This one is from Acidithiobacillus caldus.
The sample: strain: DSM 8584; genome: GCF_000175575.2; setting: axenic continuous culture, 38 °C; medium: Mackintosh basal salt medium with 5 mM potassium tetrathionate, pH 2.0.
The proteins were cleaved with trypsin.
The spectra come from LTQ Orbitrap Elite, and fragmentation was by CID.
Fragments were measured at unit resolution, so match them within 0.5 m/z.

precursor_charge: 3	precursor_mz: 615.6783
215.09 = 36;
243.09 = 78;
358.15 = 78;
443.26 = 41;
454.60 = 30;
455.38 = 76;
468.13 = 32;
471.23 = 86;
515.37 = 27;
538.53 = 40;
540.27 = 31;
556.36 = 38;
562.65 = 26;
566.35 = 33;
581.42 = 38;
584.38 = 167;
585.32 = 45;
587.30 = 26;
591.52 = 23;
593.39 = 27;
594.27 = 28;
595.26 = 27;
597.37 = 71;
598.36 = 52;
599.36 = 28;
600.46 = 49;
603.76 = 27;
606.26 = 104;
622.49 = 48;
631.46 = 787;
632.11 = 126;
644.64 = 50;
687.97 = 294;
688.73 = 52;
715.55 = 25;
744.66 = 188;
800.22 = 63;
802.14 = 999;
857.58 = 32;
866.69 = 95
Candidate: LEDLLPPLLGQLSDHGK, strong
Modified residues: none; Molecular formula: C83H137N21O26; Theoretical neutral mass: 1844.0044 Da; Mass error: +4.7 ppm; Intensity explained: 70%; Backbone bonds with an ion: 5 of 16; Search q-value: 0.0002; Neutral mass: 1844.013 Da
Fragment ions: 631.46: y12^2 | 687.97: y13^2 | 744.66: y14^2 | 802.14: y15^2 | 866.69: y16^2 | 243.09: b2 | 358.15: b3 | 471.23: b4 | 584.38: b5 | 566.35: b5-18 | 215.09: a2 | 585.32: b5 M+1